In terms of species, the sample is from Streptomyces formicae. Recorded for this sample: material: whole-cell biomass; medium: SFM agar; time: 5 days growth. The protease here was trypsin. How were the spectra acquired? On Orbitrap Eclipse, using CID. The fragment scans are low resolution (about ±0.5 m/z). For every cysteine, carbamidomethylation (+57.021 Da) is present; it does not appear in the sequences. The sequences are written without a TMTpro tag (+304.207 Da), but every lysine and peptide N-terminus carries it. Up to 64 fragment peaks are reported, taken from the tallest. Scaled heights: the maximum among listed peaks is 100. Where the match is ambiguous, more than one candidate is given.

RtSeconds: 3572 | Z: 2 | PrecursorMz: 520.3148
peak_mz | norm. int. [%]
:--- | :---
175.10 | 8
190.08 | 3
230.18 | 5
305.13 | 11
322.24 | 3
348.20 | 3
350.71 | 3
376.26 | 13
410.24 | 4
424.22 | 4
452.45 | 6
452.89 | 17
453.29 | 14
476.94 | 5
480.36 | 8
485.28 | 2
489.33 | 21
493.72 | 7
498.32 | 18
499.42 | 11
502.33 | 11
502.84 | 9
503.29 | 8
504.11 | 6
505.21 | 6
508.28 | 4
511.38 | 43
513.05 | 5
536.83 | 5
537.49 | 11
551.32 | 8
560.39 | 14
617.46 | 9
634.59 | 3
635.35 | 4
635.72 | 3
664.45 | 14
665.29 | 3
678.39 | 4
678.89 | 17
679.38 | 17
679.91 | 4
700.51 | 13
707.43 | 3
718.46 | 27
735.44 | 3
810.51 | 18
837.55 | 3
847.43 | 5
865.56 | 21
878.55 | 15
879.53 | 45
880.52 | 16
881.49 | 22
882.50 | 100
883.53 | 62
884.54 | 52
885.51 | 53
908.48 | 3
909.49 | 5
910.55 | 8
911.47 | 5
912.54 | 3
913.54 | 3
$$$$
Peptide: ALAGTFR
Assignment confidence: 0.99
Elemental formula: C41[13C]7H79N11[15N]2O12
Theoretical neutral mass: 1038.6147 Da
Precursor mass error: +0.4 ppm
Matched intensity: 27%
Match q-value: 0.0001
From protein: Aldehyde dehydrogenase (KY5_2591, A0A291Q7D2)
Protein positions: 130-136
Organism: Streptomyces formicae
Peak labels: y1 = 175.10; y2 = 322.24; y4 = 480.36; y5 = 551.32; y6 = 664.45; b1 = 376.26; b2 = 489.33; b3 = 560.39; b4 = 617.46; b5 = 718.46; b6 = 865.56; y2-NH3 = 305.13; b5-H2O = 700.51; b6-H2O = 847.43; a1 = 348.20; a6 = 837.55; precursor-H2O²⁺ = 511.38; y6 M+1 = 665.29